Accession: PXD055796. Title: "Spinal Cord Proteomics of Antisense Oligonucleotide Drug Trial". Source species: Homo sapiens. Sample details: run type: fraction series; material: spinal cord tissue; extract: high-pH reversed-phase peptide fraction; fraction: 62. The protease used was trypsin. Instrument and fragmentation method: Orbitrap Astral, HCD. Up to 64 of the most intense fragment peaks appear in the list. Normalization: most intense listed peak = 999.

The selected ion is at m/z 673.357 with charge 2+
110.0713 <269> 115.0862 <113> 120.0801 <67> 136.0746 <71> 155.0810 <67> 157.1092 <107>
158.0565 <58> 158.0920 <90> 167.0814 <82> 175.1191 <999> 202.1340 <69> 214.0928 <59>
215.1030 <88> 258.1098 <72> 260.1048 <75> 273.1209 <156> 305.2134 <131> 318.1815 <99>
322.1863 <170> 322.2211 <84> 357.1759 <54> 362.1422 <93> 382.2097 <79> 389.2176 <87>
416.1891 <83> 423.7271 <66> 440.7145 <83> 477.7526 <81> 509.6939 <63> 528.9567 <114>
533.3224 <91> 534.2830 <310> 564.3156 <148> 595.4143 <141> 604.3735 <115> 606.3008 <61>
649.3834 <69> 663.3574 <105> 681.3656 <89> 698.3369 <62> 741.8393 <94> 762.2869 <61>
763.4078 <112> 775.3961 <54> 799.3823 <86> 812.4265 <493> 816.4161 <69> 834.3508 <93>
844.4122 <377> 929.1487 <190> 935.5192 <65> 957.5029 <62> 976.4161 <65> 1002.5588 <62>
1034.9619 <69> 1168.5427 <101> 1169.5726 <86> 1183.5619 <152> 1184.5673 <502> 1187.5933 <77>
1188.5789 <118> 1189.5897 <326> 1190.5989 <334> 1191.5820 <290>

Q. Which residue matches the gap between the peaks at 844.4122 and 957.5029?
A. The step is 113.0907; leucine or isoleucine (L/I) has residue mass 113.0841 and matches it.

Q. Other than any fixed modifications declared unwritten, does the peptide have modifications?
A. Yes (a TMTpro tag on the N-terminus).

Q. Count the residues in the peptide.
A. Residues: 8.

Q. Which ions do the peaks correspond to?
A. 175.1191 = y(1), 389.2176 = y(3), 812.4265 = y(6), 534.2830 = b(2), 681.3656 = b(3), 844.4122 = b(4), 957.5029 = b(5), 157.1092 = y(1)-H2O, 158.0920 = y(1)-NH3, 273.1209 = y(2)-NH3, 816.4161 = a(4), 120.0801 = imm(F), 136.0746 = imm(Y), 305.2134 = intact tag

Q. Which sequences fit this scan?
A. [TMTpro]-NDFYIVDR
Certainty: fairly confident